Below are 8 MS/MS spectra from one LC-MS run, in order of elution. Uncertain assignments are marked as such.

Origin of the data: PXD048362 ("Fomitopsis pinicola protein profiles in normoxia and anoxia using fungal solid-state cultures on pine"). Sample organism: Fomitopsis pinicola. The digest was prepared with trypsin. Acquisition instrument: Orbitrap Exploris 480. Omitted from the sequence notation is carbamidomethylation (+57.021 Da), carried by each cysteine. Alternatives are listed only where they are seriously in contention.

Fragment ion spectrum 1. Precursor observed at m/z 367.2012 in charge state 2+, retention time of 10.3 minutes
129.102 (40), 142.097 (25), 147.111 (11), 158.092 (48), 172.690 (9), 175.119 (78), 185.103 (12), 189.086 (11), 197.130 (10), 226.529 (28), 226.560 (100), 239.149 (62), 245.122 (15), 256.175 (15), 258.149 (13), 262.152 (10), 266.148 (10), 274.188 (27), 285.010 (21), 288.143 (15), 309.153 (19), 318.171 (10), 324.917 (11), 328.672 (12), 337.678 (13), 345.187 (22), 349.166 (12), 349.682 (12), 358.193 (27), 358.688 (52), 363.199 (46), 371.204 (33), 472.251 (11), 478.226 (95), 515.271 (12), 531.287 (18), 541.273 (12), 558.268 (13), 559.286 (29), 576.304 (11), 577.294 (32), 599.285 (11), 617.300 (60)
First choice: no peptide assigned
Precursor neutral mass: 732.388 Da

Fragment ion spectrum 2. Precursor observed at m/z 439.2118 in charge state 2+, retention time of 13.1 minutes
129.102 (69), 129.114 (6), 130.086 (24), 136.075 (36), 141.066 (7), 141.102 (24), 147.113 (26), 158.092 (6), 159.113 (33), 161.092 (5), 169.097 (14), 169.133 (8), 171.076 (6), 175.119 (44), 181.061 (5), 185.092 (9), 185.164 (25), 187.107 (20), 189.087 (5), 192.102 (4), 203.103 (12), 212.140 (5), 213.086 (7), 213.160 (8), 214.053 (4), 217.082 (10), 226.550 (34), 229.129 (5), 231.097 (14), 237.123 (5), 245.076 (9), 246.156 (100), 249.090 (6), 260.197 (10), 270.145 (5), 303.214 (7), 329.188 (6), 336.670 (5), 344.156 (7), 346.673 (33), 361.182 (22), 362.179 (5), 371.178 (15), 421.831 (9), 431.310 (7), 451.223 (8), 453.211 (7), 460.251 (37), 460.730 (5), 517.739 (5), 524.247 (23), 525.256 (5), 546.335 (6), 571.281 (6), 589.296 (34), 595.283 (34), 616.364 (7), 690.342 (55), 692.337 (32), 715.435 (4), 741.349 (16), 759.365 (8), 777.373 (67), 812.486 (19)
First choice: GGAPAAYDR (probable)
Mods: none
Bond coverage: 5 of 8
Precursor neutral mass: 876.409 Da
Interpreted peaks: {"imm. R": 129.114, "imm. Y": 136.075, "a3+": 158.092, "y1+": 175.119, "y6++": 346.673, "y3+": 453.211, "y4+": 524.247, "y5+": 595.283, "y6+": 692.337}
Another precursor seems to contribute: VSTEVDAR (2+), giving b2+ 187.107, y2+ 246.156, y3+ 361.182, y4+ 460.251, y5+ 589.296, y6+ 690.342, y7+ 777.373

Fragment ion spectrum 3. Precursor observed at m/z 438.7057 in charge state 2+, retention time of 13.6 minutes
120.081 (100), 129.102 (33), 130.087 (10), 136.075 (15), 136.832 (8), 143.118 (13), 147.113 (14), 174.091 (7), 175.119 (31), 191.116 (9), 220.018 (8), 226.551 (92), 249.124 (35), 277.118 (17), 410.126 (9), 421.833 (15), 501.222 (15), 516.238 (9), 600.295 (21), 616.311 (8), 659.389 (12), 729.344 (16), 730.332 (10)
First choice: FEVCGHK (probable)
Mods: only the fixed ones
Bond coverage: 4 of 6
Precursor neutral mass: 875.397 Da
Interpreted peaks: {"imm. F": 120.081, "y1-H2O+": 129.102, "y1-NH3+": 130.087, "y1+": 147.113, "a2+": 249.124, "b2+": 277.118, "y4+": 501.222, "y5+": 600.295, "y6+": 729.344}

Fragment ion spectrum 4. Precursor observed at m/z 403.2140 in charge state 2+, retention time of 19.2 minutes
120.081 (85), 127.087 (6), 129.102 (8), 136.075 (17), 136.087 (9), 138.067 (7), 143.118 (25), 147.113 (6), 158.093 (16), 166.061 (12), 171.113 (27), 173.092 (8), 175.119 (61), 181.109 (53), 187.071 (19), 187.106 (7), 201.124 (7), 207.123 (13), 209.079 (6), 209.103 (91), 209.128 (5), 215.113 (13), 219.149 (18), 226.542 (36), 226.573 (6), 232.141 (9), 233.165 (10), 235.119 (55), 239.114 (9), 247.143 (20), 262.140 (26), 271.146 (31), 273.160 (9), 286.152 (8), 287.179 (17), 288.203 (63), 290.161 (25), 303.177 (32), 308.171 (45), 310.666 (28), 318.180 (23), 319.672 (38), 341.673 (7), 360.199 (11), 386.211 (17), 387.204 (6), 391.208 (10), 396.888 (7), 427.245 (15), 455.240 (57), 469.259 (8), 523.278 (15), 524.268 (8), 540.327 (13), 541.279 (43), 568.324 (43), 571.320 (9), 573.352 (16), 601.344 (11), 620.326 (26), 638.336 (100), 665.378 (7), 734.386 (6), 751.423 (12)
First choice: AYRPIEG (favoured)
Precursor neutral mass: 804.413 Da
Interpreted peaks: {"imm. Y": 136.075, "y2-H2O+": 187.071, "b3+": 391.208, "y5+": 571.320, "a5+": 573.352, "b5+": 601.344, "y6+": 734.386}
Another precursor seems to contribute: HAVFLPHTAGR (3+), giving y1+ 175.119, b2+ 209.103, y2+ 232.141, y3+ 303.177, b3+ 308.171, b4+ 455.240, b5+ 568.324, y6+ 638.336, b6+ 665.378, y7+ 751.423

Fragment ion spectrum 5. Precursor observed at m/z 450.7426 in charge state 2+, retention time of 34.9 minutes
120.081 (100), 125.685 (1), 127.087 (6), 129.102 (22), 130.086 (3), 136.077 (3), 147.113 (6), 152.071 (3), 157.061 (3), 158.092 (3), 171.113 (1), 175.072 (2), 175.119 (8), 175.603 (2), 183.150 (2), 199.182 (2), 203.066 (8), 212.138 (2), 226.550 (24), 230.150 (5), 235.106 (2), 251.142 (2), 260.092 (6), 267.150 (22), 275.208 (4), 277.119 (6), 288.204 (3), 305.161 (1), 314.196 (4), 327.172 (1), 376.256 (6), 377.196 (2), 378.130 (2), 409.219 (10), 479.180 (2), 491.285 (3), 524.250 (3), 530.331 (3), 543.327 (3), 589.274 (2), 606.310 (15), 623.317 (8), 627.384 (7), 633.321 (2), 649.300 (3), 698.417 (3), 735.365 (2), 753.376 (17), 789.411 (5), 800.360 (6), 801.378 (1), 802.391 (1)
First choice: SDAPLELR (probable)
Mods: none
Bond coverage: 5 of 7
Source protein: Cytochrome P450 (FOMPIDRAFT_1054988, S8EY90)
Position in protein: 528-535
Precursor neutral mass: 899.471 Da
Interpreted peaks: {"y1-NH3+": 158.092, "a2+": 175.072, "y1+": 175.119, "b2+": 203.066, "y2+": 288.204, "y5++": 314.196, "y4+": 530.331, "y5+": 627.384, "y6+": 698.417}

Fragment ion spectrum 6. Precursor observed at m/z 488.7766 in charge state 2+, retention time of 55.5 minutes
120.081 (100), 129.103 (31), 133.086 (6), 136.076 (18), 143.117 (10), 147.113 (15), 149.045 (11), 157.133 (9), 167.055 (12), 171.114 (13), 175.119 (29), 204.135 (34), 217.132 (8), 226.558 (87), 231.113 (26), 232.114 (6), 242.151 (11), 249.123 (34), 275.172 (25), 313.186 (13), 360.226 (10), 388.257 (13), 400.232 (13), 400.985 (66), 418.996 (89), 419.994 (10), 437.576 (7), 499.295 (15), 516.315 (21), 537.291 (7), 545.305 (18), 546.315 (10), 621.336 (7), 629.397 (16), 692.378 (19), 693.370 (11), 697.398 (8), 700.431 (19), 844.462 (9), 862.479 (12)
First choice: no reliable match
Precursor neutral mass: 975.539 Da

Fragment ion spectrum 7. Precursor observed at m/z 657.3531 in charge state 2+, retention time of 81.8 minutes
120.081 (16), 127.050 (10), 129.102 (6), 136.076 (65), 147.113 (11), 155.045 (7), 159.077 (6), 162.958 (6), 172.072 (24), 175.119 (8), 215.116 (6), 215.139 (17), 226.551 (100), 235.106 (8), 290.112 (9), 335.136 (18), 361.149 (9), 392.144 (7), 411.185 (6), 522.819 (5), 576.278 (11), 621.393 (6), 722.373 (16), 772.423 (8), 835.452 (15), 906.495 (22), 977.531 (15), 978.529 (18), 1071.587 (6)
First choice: unknown
Precursor neutral mass: 1312.692 Da
Several fragments fit a peptide of similar m/z: GNYAALFEDLAK (2+), giving y1+ 147.113, b2+ 172.072, b3+ 335.136, y6+ 722.373, y7+ 835.452, y8+ 906.495, y9+ 977.531

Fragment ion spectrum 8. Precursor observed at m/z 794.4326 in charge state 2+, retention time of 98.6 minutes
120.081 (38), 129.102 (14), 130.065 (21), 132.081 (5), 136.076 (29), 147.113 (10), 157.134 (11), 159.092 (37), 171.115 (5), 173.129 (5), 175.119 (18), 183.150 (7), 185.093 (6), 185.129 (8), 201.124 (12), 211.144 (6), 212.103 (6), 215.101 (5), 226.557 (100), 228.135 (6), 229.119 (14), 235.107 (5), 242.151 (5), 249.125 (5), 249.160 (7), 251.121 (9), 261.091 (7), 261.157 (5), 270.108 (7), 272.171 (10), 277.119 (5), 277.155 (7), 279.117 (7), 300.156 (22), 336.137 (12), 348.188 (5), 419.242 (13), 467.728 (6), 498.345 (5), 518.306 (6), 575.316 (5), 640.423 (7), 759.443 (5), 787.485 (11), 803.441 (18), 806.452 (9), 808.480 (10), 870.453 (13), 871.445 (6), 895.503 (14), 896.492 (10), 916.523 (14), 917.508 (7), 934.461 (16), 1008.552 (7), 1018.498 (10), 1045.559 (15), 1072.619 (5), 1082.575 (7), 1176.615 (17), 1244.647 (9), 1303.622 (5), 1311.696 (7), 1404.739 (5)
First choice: IYFENLYFPLLR (uncertain)
Precursor neutral mass: 1586.851 Da
Interpreted peaks: {"imm. F": 120.081, "imm. Y": 136.076, "y1+": 175.119, "a2+": 249.160, "b2+": 277.155, "y4+": 498.345, "y8++": 518.306, "y6+": 808.480, "y10+": 1311.696}